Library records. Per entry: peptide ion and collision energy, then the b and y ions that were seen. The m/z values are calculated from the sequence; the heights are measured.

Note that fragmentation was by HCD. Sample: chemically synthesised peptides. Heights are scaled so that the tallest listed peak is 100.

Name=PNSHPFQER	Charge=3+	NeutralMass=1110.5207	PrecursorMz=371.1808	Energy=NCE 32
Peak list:
{175.119, 41} y1+
{212.103, 14} b2+
{218.601, 3} b4++
{290.148, 2} y4++
{299.135, 17} b3+
{338.674, 59} y5++
{404.690, 2} b7++
{407.204, 22} y6++
{432.220, 54} y3+
{436.194, 19} b4+
{450.720, 4} y7++
{469.212, 4} b8++
{507.741, 20} y8++
{579.289, 65} y4+
{676.341, 100} y5+
{813.400, 3} y6+
{900.432, 1} y7+
END

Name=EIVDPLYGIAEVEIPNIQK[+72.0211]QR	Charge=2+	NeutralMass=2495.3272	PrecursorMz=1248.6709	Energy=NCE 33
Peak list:
{175.119, 17} y1+
{243.134, 7} b2+
{503.294, 5} y3+
{554.282, 6} b5+
{631.352, 9} y4+
{667.366, 6} b6+
{830.429, 7} b7+
{887.451, 4} b8+
{955.532, 100} y7+
{1000.535, 5} b9+
{1068.616, 24} y8+
{1197.659, 38} y9+
{1296.727, 30} y10+
{1425.770, 20} y11+
{1496.807, 54} y12+
{1609.891, 13} y13+
{1666.912, 39} y14+
{1829.976, 16} y15+
END

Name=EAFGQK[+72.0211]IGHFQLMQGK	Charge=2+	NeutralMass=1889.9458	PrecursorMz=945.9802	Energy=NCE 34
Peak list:
{147.113, 23} y1+
{201.087, 21} b2+
{204.134, 31} y2+
{332.193, 19} y3+
{348.155, 6} b3+
{463.233, 29} y4+
{576.317, 13} y5+
{679.866, 6} y11++
{704.376, 10} y6+
{733.352, 9} b6+
{772.406, 8} y13++
{845.940, 10} y14++
{846.436, 11} b7+
{851.444, 22} y7+
{903.457, 9} b8+
{988.503, 39} y8+
{1040.516, 9} b9+
{1045.525, 100} y9+
{1158.609, 34} y10+
{1187.584, 8} b10+
{1315.643, 13} b11+
{1358.725, 17} y11+
{1428.727, 8} b12+
{1543.805, 7} y13+
{1559.767, 9} b13+
END

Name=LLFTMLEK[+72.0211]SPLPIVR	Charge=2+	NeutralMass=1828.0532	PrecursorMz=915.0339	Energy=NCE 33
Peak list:
{175.119, 73} y1+
{227.175, 50} b2+
{274.187, 8} y2+
{374.244, 8} b3+
{475.292, 13} b4+
{484.324, 48} y4+
{694.461, 88} y6+
{781.493, 100} y7+
{981.609, 86} y8+
{1110.652, 80} y9+
{1223.736, 83} y10+
{1354.776, 45} y11+
{1455.824, 26} y12+
{1602.892, 22} y13+
END

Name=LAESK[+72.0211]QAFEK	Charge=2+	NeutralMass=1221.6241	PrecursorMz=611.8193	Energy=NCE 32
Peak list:
{147.113, 100} y1+
{185.128, 84} b2+
{276.155, 13} y2+
{314.171, 12} b3+
{365.193, 1} b6++
{400.711, 1} b7++
{401.203, 15} b4+
{411.721, 4} y6++
{423.224, 25} y3+
{455.237, 9} y7++
{474.245, 3} b8++
{494.261, 27} y4+
{519.759, 3} y8++
{538.767, 1} b9++
{601.319, 1} b5+
{622.320, 15} y5+
{800.415, 4} b7+
{822.436, 18} y6+
{909.468, 63} y7+
{1038.510, 35} y8+
{1076.526, 1} b9+
{1109.547, 21} y9+
END

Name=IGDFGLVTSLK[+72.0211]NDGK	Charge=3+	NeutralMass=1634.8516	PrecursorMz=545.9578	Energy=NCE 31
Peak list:
{147.113, 100} y1+
{171.113, 39} b2+
{204.134, 39} y2+
{217.106, 53} y4++
{286.140, 67} b3+
{319.161, 53} y3+
{373.706, 5} y6++
{433.204, 38} y4+
{433.208, 38} b4+
{467.746, 9} y8++
{490.230, 54} b5+
{603.314, 29} b6+
{633.320, 43} y5+
{733.380, 17} y13++
{746.404, 63} y6+
{803.430, 17} b8+
{833.436, 45} y7+
{934.484, 30} y8+
END

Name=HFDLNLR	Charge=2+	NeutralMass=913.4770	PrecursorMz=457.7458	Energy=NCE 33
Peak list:
{175.119, 70} y1+
{285.135, 29} b2+
{288.203, 18} y2+
{400.162, 6} b3+
{402.246, 6} y3+
{513.246, 2} b4+
{515.330, 70} y4+
{627.289, 5} b5+
{630.357, 84} y5+
{740.373, 3} b6+
{777.425, 100} y6+
END

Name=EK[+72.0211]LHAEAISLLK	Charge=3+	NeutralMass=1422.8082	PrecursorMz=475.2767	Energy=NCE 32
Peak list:
{147.113, 83} y1+
{187.144, 6} y3++
{230.660, 5} y4++
{260.197, 51} y2+
{287.202, 7} y5++
{290.658, 6} b4++
{322.721, 1} y6++
{326.177, 2} b5++
{330.166, 8} b2+
{373.281, 11} y3+
{390.698, 3} b6++
{422.761, 1} y8++
{426.217, 6} b7++
{443.250, 5} b3+
{460.313, 100} y4+
{491.290, 29} y9++
{526.275, 4} b9++
{547.832, 37} y10++
{573.397, 29} y5+
{580.309, 7} b4+
{644.434, 36} y6+
{647.890, 5} y11++
{651.346, 4} b5+
{773.477, 11} y7+
{780.389, 1} b6+
{844.514, 25} y8+
{851.426, 7} b7+
{964.510, 2} b8+
{981.573, 1} y9+
{1051.542, 2} b9+
END

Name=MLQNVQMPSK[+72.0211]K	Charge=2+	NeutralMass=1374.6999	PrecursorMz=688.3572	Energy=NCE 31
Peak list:
{147.113, 14} y1+
{245.132, 23} b2+
{331.681, 1} y5++
{347.229, 16} y2+
{373.190, 20} b3+
{434.261, 9} y3+
{487.233, 9} b4+
{531.314, 100} y4+
{566.295, 2} y9++
{586.302, 14} b5+
{615.305, 1} b10++
{622.837, 1} y10++
{662.354, 31} y5+
{714.360, 8} b6+
{790.413, 22} y6+
{845.401, 2} b7+
{889.481, 17} y7+
{942.454, 1} b8+
{1003.524, 26} y8+
{1131.583, 13} y9+
{1244.667, 5} y10+
END

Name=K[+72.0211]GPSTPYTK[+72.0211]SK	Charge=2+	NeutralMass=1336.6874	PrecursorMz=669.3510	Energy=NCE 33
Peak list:
{147.113, 6} y1+
{234.145, 12} y2+
{258.145, 31} b2+
{355.198, 15} b3+
{398.216, 4} y6++
{434.261, 14} y3+
{442.230, 3} b4+
{448.740, 3} y7++
{535.309, 17} y4+
{540.782, 20} y9++
{543.277, 4} b5+
{698.372, 8} y5+
{795.425, 100} y6+
{803.393, 1} b7+
{896.472, 22} y7+
{904.441, 1} b8+
{983.504, 17} y8+
{1080.557, 40} y9+
{1104.557, 1} b9+
{1137.579, 33} y10+
END